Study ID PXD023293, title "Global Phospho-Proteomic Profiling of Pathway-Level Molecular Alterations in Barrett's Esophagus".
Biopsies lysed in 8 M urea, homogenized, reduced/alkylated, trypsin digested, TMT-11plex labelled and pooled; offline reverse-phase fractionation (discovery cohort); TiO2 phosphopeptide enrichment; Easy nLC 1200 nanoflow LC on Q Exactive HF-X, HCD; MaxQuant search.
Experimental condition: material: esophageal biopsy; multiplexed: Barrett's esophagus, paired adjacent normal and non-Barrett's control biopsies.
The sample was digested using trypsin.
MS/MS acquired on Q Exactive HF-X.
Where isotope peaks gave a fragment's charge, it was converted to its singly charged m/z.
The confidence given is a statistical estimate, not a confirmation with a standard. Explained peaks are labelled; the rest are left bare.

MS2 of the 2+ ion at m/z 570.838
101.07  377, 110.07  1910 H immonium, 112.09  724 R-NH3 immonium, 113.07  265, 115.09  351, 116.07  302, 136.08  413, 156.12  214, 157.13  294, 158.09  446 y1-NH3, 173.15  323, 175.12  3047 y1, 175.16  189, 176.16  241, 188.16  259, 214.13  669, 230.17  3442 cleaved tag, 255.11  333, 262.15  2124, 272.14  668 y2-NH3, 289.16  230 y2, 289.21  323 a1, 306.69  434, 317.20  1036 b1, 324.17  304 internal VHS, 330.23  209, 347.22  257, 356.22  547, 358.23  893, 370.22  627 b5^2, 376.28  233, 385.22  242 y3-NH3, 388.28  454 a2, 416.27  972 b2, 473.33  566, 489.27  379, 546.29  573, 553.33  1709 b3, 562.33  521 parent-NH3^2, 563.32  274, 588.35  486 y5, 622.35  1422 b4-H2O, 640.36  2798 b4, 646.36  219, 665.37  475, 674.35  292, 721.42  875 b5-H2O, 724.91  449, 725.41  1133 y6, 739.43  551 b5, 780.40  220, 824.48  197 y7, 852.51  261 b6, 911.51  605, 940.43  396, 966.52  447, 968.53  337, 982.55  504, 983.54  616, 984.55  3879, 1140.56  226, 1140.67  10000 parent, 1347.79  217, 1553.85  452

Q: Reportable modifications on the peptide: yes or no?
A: The answer is yes: a TMT 6/10/11-plex tag on the N-terminus.

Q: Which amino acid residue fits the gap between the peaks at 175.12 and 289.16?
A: The residue mass of asparagine (N) is 114.04, which matches the gap of 114.04.

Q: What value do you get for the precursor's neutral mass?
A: Mass (neutral) 1139.661 Da, computed as (m/z − 1.00728) × 2.

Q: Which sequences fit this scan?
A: (+229.16)-SVHSVINR 0.99

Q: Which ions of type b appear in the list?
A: b1, b2, b3, b4, b5 and b6.

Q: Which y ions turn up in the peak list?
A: y1, y2, y5, y6 and y7.

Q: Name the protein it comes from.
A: Polypeptide N-acetylgalactosaminyltransferase 5 (GALNT5, Q7Z7M9), residues 515 to 522.